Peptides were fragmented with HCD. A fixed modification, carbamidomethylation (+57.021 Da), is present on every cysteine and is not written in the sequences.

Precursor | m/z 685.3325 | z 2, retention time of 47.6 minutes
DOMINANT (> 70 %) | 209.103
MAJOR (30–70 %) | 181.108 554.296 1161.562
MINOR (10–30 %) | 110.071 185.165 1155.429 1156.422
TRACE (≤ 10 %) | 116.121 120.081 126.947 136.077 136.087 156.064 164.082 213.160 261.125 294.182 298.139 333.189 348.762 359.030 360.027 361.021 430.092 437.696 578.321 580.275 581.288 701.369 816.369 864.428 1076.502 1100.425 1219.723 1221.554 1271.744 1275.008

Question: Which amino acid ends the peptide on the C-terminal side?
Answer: Lysine (K).

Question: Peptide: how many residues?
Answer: The peptide is 11 residues long.

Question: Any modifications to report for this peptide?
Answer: Negative.

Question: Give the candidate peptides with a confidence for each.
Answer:
  HAPEAYFPYFK 99%

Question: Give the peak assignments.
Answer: {"y2": 294.182, "y4": 554.296, "y5": 701.369, "y6": 864.428, "y9": 1161.562, "y9++": 581.288, "b2": 209.103, "b7": 816.369, "b9": 1076.502, "a2": 181.108, "int(PY)": 261.125, "int(APE)": 298.139, "imm(H)": 110.071, "imm(F)": 120.081, "imm(Y)": 136.077}

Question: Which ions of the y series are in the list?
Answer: y2, y4, y5, y6 and y9.

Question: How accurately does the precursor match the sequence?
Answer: The calculated m/z is 685.3324, so the error is +0.1 ppm.

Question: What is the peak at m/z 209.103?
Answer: The peak at m/z 209.103 belongs to b2, i.e. the first 2 residues (HA), charge 1+.

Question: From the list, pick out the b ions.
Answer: b2, b7 and b9.